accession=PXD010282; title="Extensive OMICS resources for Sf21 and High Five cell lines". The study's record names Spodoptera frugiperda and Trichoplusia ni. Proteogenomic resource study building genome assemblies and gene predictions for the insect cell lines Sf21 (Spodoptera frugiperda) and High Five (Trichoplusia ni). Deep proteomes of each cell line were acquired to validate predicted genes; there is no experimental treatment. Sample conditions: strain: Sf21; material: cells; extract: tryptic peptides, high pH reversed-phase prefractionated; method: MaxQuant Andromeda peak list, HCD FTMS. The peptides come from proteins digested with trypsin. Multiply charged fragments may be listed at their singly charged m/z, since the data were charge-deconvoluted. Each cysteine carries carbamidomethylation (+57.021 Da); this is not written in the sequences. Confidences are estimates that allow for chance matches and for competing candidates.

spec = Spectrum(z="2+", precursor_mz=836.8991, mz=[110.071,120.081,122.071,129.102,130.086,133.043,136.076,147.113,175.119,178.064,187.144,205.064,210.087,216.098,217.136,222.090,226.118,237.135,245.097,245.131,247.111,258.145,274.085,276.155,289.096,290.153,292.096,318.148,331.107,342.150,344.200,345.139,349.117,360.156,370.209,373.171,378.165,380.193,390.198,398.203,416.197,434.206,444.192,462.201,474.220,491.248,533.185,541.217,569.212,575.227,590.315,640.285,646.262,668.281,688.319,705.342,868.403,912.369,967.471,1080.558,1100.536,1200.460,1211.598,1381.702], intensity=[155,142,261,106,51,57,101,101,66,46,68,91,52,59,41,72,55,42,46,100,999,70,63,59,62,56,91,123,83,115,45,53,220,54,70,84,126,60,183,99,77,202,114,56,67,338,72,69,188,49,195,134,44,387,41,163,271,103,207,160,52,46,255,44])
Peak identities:
y1: 147.113
y2: 276.155
y3: 390.198
y4: 491.248
y5: 590.315
y6: 705.342
y7: 868.403
y8: 967.471
y9: 1080.558
y10: 1211.598
y12: 1381.702
b3: 292.096
b4: 349.117
b5: 462.201
y1-H2O: 129.102
y1-NH3: 130.086
y2-H2O: 258.145
y3-NH3: 373.171
y4-NH3: 474.220
b3-H2O: 274.085
b4-H2O: 331.107
b5-CH4SO: 398.203
b5-H2O: 444.192
b6-H2O: 575.227
b7-H2O: 688.319
a5: 434.206
M[+15.9949]GI internal: 318.148
MLV internal: 344.200
TNE internal: 345.139
VYD internal: 378.165
Imm-Y: 136.076
Rank 1: GSM[+15.9949]GIMLVYDVTNEK
Estimated confidence: 99%
Could also be: none in contention
Modifications: oxidation on M3 | Elemental formula: C71H117N17O25S2 | Bonds covered: 12 of 14 | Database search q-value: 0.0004